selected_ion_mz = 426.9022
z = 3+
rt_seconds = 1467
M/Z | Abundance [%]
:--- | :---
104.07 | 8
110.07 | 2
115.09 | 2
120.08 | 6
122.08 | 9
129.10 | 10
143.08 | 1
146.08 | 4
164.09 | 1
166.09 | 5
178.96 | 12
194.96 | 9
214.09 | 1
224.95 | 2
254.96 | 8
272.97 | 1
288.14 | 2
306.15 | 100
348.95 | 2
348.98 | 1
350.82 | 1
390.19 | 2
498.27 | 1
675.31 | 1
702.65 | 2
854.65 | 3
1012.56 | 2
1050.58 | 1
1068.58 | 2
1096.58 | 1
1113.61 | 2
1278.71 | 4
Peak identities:
166.09: y1 +F
1012.56: b9
1113.61: b10 +T
498.27: b9-NH3^2
1096.58: b10-NH3
120.08: Imm-F
Candidate peptides:
* KAKSQNRQATF, 0.60
* other, 0.40
Neutral mass: 1277.685 Da

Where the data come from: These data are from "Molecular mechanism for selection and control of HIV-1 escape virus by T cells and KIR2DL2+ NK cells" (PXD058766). The study covers Homo sapiens and Human immunodeficiency virus 1. Conditions of this sample: strain: CD4.221-C*12:02; material: B lymphoblastoid cells; treatment: HIV-1 NL4-3 infection; genotype: virus wild type; time: 3 days post infection; extract: HLA class I peptides (W6/32 immunoprecipitation); fraction: even fraction pool. Keep in mind that nobody digested this sample with a protease before measuring it. The data come from Q Exactive HF.